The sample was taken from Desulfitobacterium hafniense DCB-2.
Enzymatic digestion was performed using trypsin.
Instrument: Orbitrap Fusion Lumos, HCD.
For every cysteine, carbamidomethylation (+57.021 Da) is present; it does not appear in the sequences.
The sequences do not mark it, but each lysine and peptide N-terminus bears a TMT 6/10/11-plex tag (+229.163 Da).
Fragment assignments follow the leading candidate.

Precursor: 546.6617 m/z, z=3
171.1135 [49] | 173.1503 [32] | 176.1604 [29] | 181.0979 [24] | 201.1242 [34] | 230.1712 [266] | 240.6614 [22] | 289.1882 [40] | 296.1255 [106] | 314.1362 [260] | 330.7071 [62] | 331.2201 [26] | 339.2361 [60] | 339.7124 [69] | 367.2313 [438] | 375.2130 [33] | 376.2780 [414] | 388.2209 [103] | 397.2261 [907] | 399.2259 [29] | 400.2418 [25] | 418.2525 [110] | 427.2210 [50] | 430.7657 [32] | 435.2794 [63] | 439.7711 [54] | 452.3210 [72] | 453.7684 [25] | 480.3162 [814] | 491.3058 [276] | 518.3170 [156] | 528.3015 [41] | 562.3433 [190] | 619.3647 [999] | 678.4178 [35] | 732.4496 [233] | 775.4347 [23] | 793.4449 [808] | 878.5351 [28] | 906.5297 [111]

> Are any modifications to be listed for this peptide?
The answer is no.

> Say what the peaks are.
376.2780 -> y1 +K; 491.3058 -> y2 +D; 562.3433 -> y3 +A; 619.3647 -> y4 +G; 732.4496 -> y5 +L; 367.2313 -> b1 +H; 480.3162 -> b2 +L; 240.6614 -> b2^2; 289.1882 -> b3^2 +P; 678.4178 -> b4 +T; 339.7124 -> b4^2; 793.4449 -> b5 +D; 397.2261 -> b5^2; 906.5297 -> b6 +I; 453.7684 -> b6^2; 330.7071 -> b4-18^2; 775.4347 -> b5-18; 388.2209 -> b5-18^2; 339.2361 -> a1; 452.3210 -> a2; 878.5351 -> a6; 171.1135 -> internal-LG; 296.1255 -> internal-PTD-18; 314.1362 -> internal-PTD; 399.2259 -> internal-DILG; 427.2210 -> internal-LPTD; 230.1712 -> tag ion

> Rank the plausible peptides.
HLPTDILGADK
Confidence: confident, 99%
Other candidates: none found

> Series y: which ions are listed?
y1, y2, y3, y4 and y5.